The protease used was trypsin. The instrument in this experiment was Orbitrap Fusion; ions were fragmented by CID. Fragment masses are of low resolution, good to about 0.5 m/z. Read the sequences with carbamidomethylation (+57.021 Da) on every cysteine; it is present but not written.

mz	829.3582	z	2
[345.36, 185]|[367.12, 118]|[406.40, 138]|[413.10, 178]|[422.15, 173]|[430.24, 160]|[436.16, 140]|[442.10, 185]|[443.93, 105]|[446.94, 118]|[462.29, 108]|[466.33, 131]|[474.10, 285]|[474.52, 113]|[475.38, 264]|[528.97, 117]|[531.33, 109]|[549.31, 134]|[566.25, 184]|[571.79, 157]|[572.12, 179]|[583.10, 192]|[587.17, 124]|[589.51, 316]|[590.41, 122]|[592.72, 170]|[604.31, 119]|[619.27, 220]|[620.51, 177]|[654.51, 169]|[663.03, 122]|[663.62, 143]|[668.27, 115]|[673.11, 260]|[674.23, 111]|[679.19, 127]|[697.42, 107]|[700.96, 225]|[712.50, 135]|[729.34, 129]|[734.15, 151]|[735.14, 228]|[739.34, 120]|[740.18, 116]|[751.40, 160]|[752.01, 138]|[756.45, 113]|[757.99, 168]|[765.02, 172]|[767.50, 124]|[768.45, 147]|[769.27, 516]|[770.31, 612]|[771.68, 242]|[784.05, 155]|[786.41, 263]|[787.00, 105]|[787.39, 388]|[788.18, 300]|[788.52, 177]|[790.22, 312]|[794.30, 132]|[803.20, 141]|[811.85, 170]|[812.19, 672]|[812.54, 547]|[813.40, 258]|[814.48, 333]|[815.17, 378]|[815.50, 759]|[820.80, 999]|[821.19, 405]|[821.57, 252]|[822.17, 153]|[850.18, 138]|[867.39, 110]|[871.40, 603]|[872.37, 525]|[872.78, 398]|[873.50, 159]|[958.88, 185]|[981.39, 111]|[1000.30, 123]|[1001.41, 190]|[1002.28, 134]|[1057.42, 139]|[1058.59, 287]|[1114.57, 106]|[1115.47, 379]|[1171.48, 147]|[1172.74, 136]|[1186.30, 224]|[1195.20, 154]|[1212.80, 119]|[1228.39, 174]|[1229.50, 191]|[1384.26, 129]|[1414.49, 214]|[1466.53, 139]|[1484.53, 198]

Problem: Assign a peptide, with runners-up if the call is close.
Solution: {"SGGGGGGGGGGEGPGADEVAR": "99%"}

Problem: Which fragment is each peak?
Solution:
| m/z | ion |
|---|---|
| 345.36 | y3 |
| 474.52 | y4 |
| 589.51 | y5 |
| 814.48 | y8 |
| 871.40 | y9 |
| 1057.42 | y11 |
| 1114.57 | y12 |
| 1171.48 | y13 |
| 430.24 | b7 |
| 787.39 | b12 |
| 769.27 | b12-H2O |
| 820.80 | parent-H2O^2 |
| 590.41 | y5+i |

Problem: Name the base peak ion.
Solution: m/z 820.80, ion parent-H2O^2, the whole peptide after loss of water.

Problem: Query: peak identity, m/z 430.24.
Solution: The peak at m/z 430.24 comes from b7, that is, the first 7 residues (SGGGGGG), charge 1+.

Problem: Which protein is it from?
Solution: EML-like second beta-propeller domain-containing protein (AB1Y20_022749, A0AB34JKH3), residues 1126 to 1146.